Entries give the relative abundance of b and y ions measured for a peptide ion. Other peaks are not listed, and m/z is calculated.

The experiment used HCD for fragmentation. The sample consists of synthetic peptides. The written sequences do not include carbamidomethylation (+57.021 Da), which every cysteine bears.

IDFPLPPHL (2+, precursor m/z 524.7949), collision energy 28
132.102 2 y1
229.118 32 b2
269.161 8 y2
288.679 1 y5++
337.205 30 y6++
366.214 5 y3
376.187 7 b3
410.739 32 y7++
463.266 100 y4
473.239 5 b4
576.350 13 y5
586.324 2 b5
673.403 46 y6
820.472 15 y7
917.488 1 b8
935.499 11 y8

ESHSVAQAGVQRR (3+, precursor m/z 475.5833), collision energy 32
175.119 7 y1
217.082 3 b2
308.188 1 y5++
343.706 2 y6++
354.141 2 b3
407.736 2 y7++
441.173 1 b4
443.254 25 y8++
492.789 32 y9++
536.305 100 y10++
604.834 17 y11++
648.350 3 y12++

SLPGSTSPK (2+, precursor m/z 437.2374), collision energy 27
147.113 1 y1
201.123 7 b2
244.166 2 y2
331.198 1 y3
337.179 100 y7++
393.721 1 y8++
432.245 1 y4
519.277 2 y5
576.299 8 y6
673.352 36 y7

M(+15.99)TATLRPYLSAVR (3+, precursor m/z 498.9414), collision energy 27
175.119 4 y1
216.632 1 y4++
249.090 12 b2
274.187 1 y2
320.127 3 b3
345.224 2 y3
345.684 1 b6++
403.232 3 y7++
432.257 16 y4
481.283 9 y8++
537.825 20 y9++
545.341 4 y5
588.348 67 y10++
623.867 100 y11++
674.391 36 y12++
708.404 1 y6
805.457 6 y7

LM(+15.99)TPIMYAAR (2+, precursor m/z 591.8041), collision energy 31
175.119 13 y1
246.156 2 y2
261.127 39 b2
317.193 5 y3
362.174 17 b3
411.221 15 y7++
461.744 5 y8++
480.257 14 y4
535.262 1 y9++
611.297 25 y5
724.381 13 y6
821.434 100 y7
922.482 66 y8
1069.517 3 y9

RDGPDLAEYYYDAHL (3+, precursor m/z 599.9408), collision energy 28
132.102 10 y1
269.161 40 y2
327.664 5 b6++
340.198 28 y3
363.182 13 b7++
427.704 12 b8++
455.225 31 y4
472.711 7 y7++
541.237 68 b5
618.288 81 y5
654.321 81 b6
725.358 68 b7
781.352 60 y6
854.400 100 b8
944.415 30 y7
1017.464 34 b9
1073.457 19 y8
1144.495 6 y9

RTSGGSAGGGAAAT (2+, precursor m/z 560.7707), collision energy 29
120.066 22 y1
191.103 16 y2
394.686 35 b10++
430.204 100 b11++
465.723 53 b12++
501.242 14 b13++
674.322 12 b8
788.365 27 b10
859.402 53 b11
930.439 53 b12
1001.476 11 b13

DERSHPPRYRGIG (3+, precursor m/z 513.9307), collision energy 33
245.077 48 b2
313.138 19 b5++
458.262 100 y8++
488.241 13 b8++
526.791 26 y9++
565.309 12 y5
570.307 69 y10++
625.269 63 b5
647.824 9 b10++

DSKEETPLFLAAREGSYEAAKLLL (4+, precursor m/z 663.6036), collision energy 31
132.102 21 y1
203.066 3 b2
245.186 7 y2
314.723 2 y6++
345.651 5 b6++
358.270 2 y3
394.177 19 b7++
450.719 9 b8++
460.204 2 b4
460.776 3 y8++
486.365 7 y4
524.253 24 b9++
557.402 14 y5
580.795 15 b10++
584.661 3 y16+++
589.246 4 b5
616.314 2 b11++
628.439 25 y6
654.707 10 y18+++
675.375 4 y12++
688.389 2 y19+++
690.294 40 b6
710.893 32 y13++
746.412 100 y14++
757.482 10 y7
765.381 4 b21+++
787.347 4 b7
802.954 61 y15++
803.076 11 b22+++
840.771 8 b23+++
866.431 16 b16++
876.488 53 y16++
900.431 48 b8
933.030 5 y17++
947.963 10 b17++
1012.484 10 b18++
1047.499 26 b9
1083.521 5 b20++

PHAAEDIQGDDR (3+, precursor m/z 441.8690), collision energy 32
175.119 57 y1
235.119 45 b2
290.146 58 y2
311.135 18 b6++
377.193 13 b4
462.194 73 y4
506.236 18 b5
590.253 44 y5
621.263 100 b6

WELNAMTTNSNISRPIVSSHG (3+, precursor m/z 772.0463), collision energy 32
213.098 57 y2
300.130 19 y3
316.129 100 b2
387.162 37 y4
429.213 18 b3
486.231 13 y5
543.256 4 b4
614.293 11 b5
627.333 6 y12++
684.355 9 y13++
696.367 19 y7
734.879 28 y14++
785.403 55 y15++
850.923 50 y16++
886.441 38 y17++
939.501 23 y9
943.463 30 y18++
1000.005 35 y19++
1052.585 10 y10
1064.526 8 y20++
1166.628 11 y11
1253.660 11 y12
1367.703 16 y13
1468.750 16 y14
1569.798 15 y15